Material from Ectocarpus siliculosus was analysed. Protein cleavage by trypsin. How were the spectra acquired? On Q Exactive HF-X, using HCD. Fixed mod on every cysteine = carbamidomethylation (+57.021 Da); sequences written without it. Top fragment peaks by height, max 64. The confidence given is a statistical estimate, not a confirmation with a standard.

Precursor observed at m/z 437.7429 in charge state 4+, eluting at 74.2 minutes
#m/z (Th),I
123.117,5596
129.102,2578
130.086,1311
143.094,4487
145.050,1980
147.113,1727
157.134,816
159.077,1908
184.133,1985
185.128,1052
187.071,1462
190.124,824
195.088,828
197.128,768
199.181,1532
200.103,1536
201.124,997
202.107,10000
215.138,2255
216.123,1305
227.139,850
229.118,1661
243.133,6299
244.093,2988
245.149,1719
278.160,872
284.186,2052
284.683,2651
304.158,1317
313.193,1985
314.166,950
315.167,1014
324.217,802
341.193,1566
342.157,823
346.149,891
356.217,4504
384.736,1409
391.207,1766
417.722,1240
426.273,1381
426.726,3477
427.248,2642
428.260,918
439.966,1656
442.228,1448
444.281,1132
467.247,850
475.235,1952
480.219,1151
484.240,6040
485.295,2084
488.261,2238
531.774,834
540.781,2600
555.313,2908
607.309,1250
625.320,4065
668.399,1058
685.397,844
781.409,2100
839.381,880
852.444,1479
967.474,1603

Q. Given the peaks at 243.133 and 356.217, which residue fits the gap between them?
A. Spacing 113.084 -> leucine or isoleucine (L/I), residue mass 113.084.

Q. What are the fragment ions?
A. y1 +K = 147.113; y3 +GH = 341.193; y4 +F = 488.261; y5 +H = 625.320; y7 +GV = 781.409; y7 2+ = 391.207; y8 +A = 852.444; y8 2+ = 426.726; y9 +D = 967.474; y9 2+ = 484.240; y10 2+ +L = 540.781; b2 +IE = 243.133; b3 +L = 356.217; b5 +AQ = 555.313; b6 +L = 668.399; y1-H2O = 129.102; y1-NH3 = 130.086; y9-H2O 2+ = 475.235; y10-H2O 2+ = 531.774; a2 = 215.138; LA-CO internal = 157.134; DA-CO internal = 159.077; LA internal = 185.128; DA internal = 187.071; GH internal = 195.088; AQ internal = 200.103; LD-CO internal = 201.124; LD internal = 229.118; DAG internal = 244.093; HFG internal = 342.157; LAQL internal = 426.273; ELAQ internal = 442.228

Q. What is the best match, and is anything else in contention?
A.
* IELAQLLDAGVHFGHK, almost certain, 99%

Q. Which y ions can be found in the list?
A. y1, y3, y4, y5, y7, y8, y9 and y10.

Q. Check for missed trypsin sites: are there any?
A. No, none.